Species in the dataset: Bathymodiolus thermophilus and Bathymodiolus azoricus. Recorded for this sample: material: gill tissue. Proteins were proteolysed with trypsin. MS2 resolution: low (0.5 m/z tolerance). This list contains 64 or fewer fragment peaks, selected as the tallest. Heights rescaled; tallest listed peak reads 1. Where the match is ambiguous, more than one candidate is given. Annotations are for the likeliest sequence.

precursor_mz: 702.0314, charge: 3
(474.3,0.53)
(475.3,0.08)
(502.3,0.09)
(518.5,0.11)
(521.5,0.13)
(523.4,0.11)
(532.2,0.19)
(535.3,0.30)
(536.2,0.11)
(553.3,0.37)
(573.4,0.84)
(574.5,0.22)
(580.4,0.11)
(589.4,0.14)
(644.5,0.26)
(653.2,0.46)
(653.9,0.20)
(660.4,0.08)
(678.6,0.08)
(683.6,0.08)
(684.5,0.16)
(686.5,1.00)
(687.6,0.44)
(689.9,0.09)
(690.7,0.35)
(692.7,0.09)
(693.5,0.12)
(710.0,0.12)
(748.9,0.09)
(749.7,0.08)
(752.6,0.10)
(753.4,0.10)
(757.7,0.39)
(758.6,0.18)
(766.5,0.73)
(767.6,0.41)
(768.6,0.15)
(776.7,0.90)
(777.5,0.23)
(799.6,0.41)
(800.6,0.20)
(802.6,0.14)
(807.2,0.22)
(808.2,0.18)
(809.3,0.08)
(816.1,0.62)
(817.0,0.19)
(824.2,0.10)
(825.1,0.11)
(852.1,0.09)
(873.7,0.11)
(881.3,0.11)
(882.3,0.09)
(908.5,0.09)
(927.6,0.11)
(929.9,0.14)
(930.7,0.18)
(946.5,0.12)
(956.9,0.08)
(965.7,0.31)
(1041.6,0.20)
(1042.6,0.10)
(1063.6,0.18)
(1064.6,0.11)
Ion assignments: 474.3 y4; 573.4 y5 +V; 686.5 y6 +L; 799.6 y7 +L; 927.6 y8 +Q; 1041.6 y9 +N; 521.5 y9^2; 776.7 y14^2; 553.3 b5; 1063.6 b10; 589.4 b11^2 +N; 653.2 b12^2 +Q; 710.0 b13^2 +L; 766.5 b14^2 +L; 816.1 b15^2 +V; 873.7 b16^2 +D; 965.7 b18^2 +LA; 535.3 b5-18; 475.3 y4 isotope; 574.5 y5 isotope; 687.6 y6 isotope; 800.6 y7 isotope; 1042.6 y9 isotope; 1064.6 b10 isotope
Call: DNHSVPQDGINQLLVDLAR
How sure: confident, 99%
Mass error: +0.7 ppm
Cleavages seen: 9 of 18
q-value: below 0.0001
Neutral mass: 2103.072 Da